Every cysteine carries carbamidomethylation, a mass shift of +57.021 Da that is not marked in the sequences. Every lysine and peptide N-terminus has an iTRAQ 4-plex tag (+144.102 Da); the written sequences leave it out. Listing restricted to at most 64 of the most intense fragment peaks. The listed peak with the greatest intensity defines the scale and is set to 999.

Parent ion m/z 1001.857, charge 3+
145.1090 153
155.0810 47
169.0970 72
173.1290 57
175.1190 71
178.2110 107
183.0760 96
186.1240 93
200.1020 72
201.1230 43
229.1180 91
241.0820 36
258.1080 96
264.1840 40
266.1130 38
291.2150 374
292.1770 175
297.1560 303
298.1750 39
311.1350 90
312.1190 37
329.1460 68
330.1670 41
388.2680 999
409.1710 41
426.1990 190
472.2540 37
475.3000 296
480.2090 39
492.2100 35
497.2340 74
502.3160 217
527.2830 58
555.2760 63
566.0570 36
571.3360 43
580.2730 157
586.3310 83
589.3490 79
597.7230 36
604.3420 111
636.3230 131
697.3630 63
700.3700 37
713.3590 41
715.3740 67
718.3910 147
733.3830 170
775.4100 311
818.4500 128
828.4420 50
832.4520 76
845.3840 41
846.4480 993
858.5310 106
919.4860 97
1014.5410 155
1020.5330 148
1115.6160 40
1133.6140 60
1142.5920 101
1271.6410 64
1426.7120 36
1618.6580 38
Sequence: FPLSEGAPAQEATVEAQLTSVEESPK (fairly high)
Modified residues: only the fixed ones
Elemental formula: C126[13C]6H211N31[15N]2O46
Share of listed intensity explained: 83%
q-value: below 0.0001
Organism: Mus musculus
Precursor neutral mass: 3002.549 Da
Order not shown by the fragments: P2-L3, P8-A9, A12-Q17
Peak identities:
145.1090 → intact tag
169.0970 → internal-AP
173.1290 → internal-LS-CO
186.1240 → y2-NH3++
200.1020 → internal-AQ
201.1230 → internal-LS
229.1180 → internal-VE
258.1080 → internal-QE
264.1840 → a1
291.2150 → y1
292.1770 → b1
297.1560 → internal-PAQ
298.1750 → internal-PLS
311.1350 → internal-AQE-H2O
329.1460 → internal-AQE
330.1670 → internal-LSE
388.2680 → y2
426.1990 → internal-PAQE
475.3000 → y3
497.2340 → internal-PAQEA
502.3160 → b3
555.2760 → internal-PLSEGA
571.3360 → b4-H2O
586.3310 → y4-H2O
589.3490 → b4
604.3420 → y4
715.3740 → y5-H2O
718.3910 → b5
733.3830 → y5
775.4100 → b6
818.4500 → a7
828.4420 → b7-H2O
832.4520 → y6
846.4480 → b7
919.4860 → y7
1014.5410 → b9
1020.5330 → y8
1115.6160 → y9-H2O
1133.6140 → y9
1142.5920 → b10
1271.6410 → b11
1426.7120 → b13-NH3

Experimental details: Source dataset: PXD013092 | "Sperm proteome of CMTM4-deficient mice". Source species: Mus musculus. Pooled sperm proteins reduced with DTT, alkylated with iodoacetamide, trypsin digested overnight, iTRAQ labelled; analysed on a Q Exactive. Experimental condition: material: sperm; itraq mix: Cmtm4 knockout and wild type. Cleaved with trypsin. Data acquired on Q Exactive.